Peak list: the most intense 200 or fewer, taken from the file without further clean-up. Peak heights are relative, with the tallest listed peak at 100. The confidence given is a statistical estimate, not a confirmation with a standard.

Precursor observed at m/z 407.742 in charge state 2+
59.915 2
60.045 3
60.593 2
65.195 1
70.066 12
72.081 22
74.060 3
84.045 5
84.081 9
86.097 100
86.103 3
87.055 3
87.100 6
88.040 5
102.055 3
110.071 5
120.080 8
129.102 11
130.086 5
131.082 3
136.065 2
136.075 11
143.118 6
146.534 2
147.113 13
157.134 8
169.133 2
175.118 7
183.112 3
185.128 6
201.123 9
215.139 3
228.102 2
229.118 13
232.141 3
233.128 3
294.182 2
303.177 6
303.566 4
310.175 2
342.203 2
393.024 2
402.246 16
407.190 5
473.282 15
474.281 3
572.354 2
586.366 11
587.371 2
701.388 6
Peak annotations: 86.097 -> Imm-L/I | 72.081 -> Imm-V | 402.246 -> y4+ | 473.282 -> y5+ | 229.118 -> b2+ | 586.366 -> y6+ | 201.123 -> a2+ | 157.134 -> int. LA-CO | 175.118 -> y1+ | 87.100 -> Imm-L/I isotope | 303.177 -> y3+ | 185.128 -> int. LA | 701.388 -> y7+ | 88.040 -> Imm-D | 232.141 -> y2+ | 474.281 -> y5+ isotope | 342.203 -> b3+ | 587.371 -> y6+ isotope
Candidate sequences:
1. LDLAVAGR (near certain)
Modifications: none; Molecular formula: C35H63N11O11; Backbone bonds with an ion: 7 of 7; Observed mass: 813.469 Da; Residues whose order the peaks leave open: none

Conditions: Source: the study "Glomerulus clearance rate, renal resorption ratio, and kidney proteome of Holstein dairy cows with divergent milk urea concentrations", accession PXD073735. Sample: Bos taurus. Kidney cortex and medulla powder was lysed, separated by SDS-PAGE, and each lane cut into 10 slices for in-gel trypsin digestion. Peptides were run on EASY-nLC 1200 C18 nanoLC with a Q Exactive HF Orbitrap; slice data merged per animal. Experimental condition: strain: German Holstein; material: kidney cortex and medulla; medium: total mixed ration, 15% crude protein. The protease here was trypsin. Run on Q Exactive HF.